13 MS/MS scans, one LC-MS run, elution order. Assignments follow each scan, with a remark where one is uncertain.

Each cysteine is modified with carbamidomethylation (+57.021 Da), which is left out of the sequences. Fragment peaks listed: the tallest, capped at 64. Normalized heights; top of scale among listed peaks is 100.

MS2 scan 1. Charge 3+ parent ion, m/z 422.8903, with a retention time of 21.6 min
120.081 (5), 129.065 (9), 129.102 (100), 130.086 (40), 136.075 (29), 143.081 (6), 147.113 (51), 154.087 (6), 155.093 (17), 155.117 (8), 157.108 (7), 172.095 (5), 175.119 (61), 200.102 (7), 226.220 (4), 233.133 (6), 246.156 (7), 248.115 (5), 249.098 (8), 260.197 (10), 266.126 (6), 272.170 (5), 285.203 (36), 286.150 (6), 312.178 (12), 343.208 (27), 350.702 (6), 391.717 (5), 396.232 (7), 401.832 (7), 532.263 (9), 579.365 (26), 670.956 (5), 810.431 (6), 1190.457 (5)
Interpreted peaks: -
Best hit: unassigned

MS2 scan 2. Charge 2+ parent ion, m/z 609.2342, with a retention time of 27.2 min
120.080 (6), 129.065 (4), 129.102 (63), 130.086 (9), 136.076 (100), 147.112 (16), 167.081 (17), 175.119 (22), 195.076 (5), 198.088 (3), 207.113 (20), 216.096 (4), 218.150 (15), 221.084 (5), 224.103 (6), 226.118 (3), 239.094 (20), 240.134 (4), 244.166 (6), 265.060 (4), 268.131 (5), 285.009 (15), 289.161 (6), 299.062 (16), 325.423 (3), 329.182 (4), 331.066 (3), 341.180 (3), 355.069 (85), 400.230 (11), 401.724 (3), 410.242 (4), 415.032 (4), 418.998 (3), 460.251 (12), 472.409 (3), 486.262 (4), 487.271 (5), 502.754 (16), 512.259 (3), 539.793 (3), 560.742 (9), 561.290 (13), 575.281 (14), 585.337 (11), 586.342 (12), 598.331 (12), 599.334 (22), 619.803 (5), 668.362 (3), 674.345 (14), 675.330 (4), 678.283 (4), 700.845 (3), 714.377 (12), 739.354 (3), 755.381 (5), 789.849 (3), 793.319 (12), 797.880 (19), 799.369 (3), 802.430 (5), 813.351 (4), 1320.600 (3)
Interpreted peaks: -
Best hit: not identified

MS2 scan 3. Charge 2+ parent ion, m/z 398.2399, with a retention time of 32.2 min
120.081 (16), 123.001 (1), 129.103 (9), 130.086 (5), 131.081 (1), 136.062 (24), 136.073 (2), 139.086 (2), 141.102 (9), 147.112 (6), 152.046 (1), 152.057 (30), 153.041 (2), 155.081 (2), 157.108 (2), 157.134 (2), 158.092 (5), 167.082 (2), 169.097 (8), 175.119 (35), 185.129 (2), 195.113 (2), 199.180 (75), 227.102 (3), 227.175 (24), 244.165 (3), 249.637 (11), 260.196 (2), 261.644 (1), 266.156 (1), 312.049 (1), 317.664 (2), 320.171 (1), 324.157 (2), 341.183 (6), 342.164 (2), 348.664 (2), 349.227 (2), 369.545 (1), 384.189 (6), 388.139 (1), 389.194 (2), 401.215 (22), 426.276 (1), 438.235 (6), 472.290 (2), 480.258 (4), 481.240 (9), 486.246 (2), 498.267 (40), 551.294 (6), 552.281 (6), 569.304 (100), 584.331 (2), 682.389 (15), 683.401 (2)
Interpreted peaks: [(175.12, "y1 +R"), (401.22, "y3 +PE"), (498.27, "y4 +P"), (249.64, "y4(2+)"), (569.30, "y5 +A"), (682.39, "y6 +I"), (227.18, "b2 +II"), (157.11, "y1-18"), (158.09, "y1-17"), (384.19, "y3-17"), (480.26, "y4-18"), (481.24, "y4-17"), (551.29, "y5-18"), (552.28, "y5-17"), (199.18, "a2"), (141.10, "AP-28 internal"), (157.13, "IA-28 internal"), (169.10, "AP internal"), (185.13, "IA internal"), (195.11, "PP internal"), (227.10, "PE internal"), (324.16, "PPE internal")]
Best hit: IIAPPER
Chance of being right: 0.90
Theoretical neutral mass: 794.4650 Da; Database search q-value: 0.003; Order taken from the database: P5-E6

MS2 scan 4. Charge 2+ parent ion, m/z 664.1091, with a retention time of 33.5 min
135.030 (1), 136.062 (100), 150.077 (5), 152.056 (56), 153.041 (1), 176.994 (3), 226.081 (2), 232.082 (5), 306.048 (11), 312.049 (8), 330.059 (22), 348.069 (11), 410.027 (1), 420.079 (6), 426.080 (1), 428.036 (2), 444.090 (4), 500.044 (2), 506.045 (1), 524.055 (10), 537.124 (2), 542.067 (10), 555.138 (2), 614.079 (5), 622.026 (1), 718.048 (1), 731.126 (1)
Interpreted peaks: -
Best hit: unassigned

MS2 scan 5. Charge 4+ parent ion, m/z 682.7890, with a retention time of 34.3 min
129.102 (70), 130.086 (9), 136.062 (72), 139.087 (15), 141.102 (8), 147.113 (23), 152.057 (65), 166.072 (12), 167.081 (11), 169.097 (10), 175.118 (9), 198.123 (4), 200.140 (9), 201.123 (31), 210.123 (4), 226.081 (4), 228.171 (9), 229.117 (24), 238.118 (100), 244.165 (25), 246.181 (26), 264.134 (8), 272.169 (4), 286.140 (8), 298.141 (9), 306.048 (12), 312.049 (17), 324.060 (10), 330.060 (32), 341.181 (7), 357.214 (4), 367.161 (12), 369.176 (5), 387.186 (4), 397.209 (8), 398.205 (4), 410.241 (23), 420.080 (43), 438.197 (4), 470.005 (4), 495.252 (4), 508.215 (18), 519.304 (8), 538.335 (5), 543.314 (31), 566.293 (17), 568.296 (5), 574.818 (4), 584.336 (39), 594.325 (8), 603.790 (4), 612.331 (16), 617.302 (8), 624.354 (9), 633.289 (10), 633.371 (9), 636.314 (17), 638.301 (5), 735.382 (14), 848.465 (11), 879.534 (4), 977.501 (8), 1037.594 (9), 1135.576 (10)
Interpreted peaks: -
Best hit: unknown

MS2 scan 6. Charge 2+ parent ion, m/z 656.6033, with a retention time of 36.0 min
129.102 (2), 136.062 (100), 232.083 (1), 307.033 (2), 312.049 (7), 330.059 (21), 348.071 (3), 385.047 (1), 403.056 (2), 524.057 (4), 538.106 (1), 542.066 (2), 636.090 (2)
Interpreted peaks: -
Best hit: no confident match

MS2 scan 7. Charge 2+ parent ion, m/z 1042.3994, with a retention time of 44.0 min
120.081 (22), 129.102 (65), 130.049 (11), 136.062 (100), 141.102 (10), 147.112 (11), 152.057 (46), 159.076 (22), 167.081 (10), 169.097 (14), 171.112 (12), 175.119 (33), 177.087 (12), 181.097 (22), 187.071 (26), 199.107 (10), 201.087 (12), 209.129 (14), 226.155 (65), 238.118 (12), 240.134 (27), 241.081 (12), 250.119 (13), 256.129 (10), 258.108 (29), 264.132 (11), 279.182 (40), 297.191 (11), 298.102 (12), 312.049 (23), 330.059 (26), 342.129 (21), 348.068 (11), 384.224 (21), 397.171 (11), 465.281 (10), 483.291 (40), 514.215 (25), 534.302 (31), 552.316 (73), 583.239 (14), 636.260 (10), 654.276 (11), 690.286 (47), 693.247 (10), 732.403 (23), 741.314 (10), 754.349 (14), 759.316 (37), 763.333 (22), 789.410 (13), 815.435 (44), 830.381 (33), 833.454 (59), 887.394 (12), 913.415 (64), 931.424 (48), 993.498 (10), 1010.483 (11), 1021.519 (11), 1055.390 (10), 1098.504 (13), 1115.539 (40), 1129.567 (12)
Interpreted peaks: -
Best hit: unknown

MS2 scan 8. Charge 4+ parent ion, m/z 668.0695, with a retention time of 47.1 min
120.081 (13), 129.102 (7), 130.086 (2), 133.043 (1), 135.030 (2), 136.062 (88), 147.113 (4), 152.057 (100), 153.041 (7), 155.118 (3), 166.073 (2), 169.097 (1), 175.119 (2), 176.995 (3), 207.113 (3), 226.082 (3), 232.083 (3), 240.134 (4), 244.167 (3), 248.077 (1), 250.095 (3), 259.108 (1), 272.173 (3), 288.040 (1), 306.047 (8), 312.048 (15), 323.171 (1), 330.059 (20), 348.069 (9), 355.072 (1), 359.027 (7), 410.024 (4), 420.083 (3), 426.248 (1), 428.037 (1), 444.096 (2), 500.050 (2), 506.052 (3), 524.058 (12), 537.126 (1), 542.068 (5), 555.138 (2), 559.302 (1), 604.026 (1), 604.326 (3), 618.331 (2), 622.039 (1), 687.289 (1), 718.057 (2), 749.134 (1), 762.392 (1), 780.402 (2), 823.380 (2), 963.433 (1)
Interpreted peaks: -
Best hit: none found

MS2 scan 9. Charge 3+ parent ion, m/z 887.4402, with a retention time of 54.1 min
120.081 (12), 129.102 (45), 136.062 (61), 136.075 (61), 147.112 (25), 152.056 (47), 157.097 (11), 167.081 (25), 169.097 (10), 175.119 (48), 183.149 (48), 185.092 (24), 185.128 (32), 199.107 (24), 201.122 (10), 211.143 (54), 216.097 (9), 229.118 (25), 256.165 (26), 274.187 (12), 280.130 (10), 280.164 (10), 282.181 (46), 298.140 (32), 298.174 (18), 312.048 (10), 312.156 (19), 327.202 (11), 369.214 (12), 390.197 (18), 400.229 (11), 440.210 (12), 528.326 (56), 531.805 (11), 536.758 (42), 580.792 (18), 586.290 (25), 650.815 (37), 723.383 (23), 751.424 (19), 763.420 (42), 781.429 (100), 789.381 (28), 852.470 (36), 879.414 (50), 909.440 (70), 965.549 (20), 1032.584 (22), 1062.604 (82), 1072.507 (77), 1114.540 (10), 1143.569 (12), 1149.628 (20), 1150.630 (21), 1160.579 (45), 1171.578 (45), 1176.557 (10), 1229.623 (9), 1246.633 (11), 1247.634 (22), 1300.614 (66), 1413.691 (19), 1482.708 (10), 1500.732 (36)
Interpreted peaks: -
Best hit: no reliable match

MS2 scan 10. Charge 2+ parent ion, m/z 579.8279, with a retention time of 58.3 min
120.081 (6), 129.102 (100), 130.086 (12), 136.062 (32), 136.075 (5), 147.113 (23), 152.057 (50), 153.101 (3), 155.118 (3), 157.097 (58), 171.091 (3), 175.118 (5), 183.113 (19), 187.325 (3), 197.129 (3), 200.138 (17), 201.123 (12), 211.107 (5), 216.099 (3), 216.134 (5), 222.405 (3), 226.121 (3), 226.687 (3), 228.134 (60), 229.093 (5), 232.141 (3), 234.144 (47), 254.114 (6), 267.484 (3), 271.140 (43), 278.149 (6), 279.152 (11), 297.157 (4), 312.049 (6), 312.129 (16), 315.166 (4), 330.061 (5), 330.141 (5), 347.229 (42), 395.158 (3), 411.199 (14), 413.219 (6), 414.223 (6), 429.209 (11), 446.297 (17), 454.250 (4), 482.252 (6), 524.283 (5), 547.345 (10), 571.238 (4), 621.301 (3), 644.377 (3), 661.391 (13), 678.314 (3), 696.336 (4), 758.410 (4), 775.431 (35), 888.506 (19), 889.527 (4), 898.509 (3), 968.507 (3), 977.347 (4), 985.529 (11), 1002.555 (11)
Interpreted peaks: -
Best hit: not identified

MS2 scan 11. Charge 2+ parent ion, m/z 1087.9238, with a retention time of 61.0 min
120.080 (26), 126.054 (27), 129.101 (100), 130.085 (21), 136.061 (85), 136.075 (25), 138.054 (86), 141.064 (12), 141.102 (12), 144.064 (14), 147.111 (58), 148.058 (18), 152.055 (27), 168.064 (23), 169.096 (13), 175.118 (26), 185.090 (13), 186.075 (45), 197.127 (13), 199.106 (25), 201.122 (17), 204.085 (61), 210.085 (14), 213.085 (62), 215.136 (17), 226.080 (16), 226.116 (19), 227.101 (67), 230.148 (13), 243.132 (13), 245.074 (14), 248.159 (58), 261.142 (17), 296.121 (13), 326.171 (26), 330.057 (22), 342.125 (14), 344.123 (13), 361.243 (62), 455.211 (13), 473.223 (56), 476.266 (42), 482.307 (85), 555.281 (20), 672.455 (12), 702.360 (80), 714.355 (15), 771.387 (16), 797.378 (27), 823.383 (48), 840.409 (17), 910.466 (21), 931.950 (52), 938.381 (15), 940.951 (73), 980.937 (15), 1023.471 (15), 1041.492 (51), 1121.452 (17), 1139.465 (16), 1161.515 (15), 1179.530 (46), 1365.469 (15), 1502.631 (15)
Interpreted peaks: -
Best hit: no confident match

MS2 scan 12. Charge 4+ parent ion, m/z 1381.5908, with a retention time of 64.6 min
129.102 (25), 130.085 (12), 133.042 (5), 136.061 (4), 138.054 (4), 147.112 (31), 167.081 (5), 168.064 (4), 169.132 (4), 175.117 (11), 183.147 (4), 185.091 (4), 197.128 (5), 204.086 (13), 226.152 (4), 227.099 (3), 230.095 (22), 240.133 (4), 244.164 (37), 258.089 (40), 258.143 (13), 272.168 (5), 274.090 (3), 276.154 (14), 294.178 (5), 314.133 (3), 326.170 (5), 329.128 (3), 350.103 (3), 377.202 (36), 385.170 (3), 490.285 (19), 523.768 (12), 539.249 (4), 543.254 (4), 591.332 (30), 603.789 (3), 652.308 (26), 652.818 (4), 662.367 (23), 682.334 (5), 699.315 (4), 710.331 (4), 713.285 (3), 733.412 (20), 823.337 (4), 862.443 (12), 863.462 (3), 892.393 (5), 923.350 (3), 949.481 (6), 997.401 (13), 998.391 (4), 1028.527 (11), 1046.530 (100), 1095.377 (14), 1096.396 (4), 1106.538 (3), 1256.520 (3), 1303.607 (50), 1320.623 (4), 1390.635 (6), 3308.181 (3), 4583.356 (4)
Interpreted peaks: -
Best hit: unassigned

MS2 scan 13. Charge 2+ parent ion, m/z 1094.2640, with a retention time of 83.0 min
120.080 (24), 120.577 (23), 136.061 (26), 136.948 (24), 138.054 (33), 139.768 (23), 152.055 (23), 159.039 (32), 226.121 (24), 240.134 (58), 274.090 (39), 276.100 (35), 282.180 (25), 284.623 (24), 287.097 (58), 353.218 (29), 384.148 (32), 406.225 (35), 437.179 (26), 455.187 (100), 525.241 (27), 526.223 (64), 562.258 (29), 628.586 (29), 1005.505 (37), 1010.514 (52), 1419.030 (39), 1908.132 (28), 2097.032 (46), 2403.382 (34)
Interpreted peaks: -
Best hit: no reliable match

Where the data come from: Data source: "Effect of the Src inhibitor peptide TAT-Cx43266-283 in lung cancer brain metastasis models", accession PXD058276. Taxonomy: Mus musculus. Cleavage enzyme: trypsin. The experiment used Q Exactive as its mass spectrometer.